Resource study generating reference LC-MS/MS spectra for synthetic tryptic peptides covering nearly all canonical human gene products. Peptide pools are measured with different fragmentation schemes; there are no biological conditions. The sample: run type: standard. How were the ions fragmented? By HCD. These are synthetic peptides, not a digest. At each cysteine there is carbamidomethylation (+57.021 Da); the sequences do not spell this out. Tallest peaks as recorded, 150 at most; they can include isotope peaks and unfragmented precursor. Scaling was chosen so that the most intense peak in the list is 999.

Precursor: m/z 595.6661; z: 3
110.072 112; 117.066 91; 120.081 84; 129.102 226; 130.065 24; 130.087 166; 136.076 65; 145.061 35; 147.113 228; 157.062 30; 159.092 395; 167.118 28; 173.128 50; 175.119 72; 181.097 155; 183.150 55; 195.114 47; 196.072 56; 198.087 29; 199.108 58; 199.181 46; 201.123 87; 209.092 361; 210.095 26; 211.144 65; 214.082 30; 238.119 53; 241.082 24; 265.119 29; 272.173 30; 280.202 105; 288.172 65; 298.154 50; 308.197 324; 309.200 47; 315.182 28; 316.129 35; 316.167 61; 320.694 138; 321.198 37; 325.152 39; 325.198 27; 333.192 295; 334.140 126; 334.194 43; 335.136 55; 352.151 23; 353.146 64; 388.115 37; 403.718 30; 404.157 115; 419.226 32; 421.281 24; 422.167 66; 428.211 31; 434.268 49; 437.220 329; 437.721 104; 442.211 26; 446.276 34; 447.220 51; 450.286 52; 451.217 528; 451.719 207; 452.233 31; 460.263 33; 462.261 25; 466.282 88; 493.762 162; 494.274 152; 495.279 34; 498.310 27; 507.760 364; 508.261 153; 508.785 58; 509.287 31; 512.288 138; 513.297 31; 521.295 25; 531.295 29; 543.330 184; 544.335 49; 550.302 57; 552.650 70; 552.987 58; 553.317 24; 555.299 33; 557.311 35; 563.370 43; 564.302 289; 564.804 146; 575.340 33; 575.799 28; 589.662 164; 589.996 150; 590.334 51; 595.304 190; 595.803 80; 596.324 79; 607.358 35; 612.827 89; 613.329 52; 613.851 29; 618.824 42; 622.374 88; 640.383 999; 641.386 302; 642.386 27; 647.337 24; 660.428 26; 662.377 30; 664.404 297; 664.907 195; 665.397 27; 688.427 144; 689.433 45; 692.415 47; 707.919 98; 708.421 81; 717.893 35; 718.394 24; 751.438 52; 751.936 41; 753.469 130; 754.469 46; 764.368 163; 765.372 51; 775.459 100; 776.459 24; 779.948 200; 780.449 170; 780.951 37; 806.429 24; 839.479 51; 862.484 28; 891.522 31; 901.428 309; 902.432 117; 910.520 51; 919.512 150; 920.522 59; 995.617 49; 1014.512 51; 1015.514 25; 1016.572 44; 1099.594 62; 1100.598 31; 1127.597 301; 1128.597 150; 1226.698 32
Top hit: EPGSSPARHLLPPLWK
Confidence in the match: very strong, 99%
Modifications: none
Formula: C83H129N23O21
Monoisotopic mass: 1783.9733 Da
Bonds covered: 11 of 15
Precursor neutral mass: 1783.976 Da
Stretches of unproven order: P6-L10
Peaks accounted for:
110.072: imm(H)
117.066: GS-CO internal
129.102: y1-H2O
130.087: y1-NH3
145.061: GS internal
147.113: y1
159.092: imm(W)
167.118: PP-CO internal
183.150: LP-CO internal
195.114: PP internal
199.108: a2
209.092: b2-H2O
210.095: b2-H2O iso1
211.144: LP internal
308.197: LPP internal
309.200: LPP internal iso1
315.182: y2-H2O
316.167: y2-NH3
320.694: y5²⁺
321.198: y5²⁺ iso1
325.198: PAR internal
333.192: y2
334.194: y2 iso1
353.146: b4-H2O
421.281: LLPP internal
446.276: y3
451.217: b9-H2O²⁺
451.719: b9-H2O²⁺ iso1
462.261: PARH internal
494.274: PPLW internal
495.279: PPLW internal iso1
507.760: b10-H2O²⁺
508.261: b10-H2O²⁺ iso1
543.330: y4
544.335: y4 iso1
552.650: y15³⁺
552.987: y15³⁺ iso1
553.317: y15³⁺ iso2
564.302: b11-H2O²⁺
564.804: b11-H2O²⁺ iso1
575.340: PARHL internal
589.662: parent-H2O³⁺
589.996: parent-H2O³⁺ iso1
590.334: parent-H2O³⁺ iso2
607.358: y10-NH3²⁺
612.827: b12-H2O²⁺
613.329: b12-H2O²⁺ iso1
640.383: y5
641.386: y5 iso1
642.386: y5 iso2
664.404: y11²⁺
664.907: y11²⁺ iso1
688.427: PARHLL internal
689.433: PARHLL internal iso1
707.919: y12²⁺
708.421: y12²⁺ iso1
717.893: b14-H2O²⁺
718.394: b14-H2O²⁺ iso1
751.438: y13²⁺
751.936: y13²⁺ iso1
753.469: y6
754.469: y6 iso1
764.368: b8-H2O
765.372: b8-H2O iso1
779.948: y14²⁺
780.449: y14²⁺ iso1
780.951: y14²⁺ iso2
901.428: b9-H2O
902.432: b9-H2O iso1
1014.512: b10-H2O
1015.514: b10-H2O iso1
1127.597: b11-H2O
1128.597: b11-H2O iso1